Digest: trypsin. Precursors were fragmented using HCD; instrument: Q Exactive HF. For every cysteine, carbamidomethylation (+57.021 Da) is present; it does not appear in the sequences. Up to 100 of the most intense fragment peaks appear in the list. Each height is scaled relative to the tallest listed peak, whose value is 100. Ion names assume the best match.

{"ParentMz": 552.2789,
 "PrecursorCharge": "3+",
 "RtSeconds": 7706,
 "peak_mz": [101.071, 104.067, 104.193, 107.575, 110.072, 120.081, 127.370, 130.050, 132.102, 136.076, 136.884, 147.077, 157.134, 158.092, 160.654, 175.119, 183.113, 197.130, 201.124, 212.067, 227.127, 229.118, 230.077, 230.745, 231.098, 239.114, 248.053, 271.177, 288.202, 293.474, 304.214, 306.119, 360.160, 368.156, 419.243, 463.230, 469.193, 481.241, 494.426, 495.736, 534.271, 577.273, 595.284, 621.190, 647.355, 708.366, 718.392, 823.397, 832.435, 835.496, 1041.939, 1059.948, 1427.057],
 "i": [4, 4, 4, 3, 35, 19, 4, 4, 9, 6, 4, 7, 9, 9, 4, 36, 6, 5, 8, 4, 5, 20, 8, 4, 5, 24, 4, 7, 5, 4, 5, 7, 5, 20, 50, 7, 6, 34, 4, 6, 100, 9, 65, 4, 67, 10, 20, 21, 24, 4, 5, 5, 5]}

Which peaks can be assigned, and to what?
110.072 = imm H, 158.092 = y1-NH3, 175.119 = y1, 201.124 = int LD-CO, 229.118 = int LD, 230.077 = int DN, 231.098 = int TE, 239.114 = b2, 271.177 = y2-NH3, 288.202 = y2, 360.160 = int IDM, 368.156 = b3, 419.243 = y3, 463.230 = b4-H2O, 481.241 = b4, 495.736 = b9-H2O^2+, 534.271 = y4, 577.273 = b5-H2O, 595.284 = b5, 647.355 = y5, 708.366 = b6, 718.392 = y6, 823.397 = b7, 832.435 = y7

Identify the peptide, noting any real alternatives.
#1 HTEINLDNAIDMIR	near certain

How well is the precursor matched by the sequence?
Error in ppm: +0.3 (calculated m/z 552.2788).

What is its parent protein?
NAD(P) transhydrogenase, mitochondrial (NNT, Q13423), residues 909 to 922.

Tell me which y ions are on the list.
y1, y2, y3, y4, y5, y6 and y7.

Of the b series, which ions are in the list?
b2, b3, b4, b5, b6 and b7.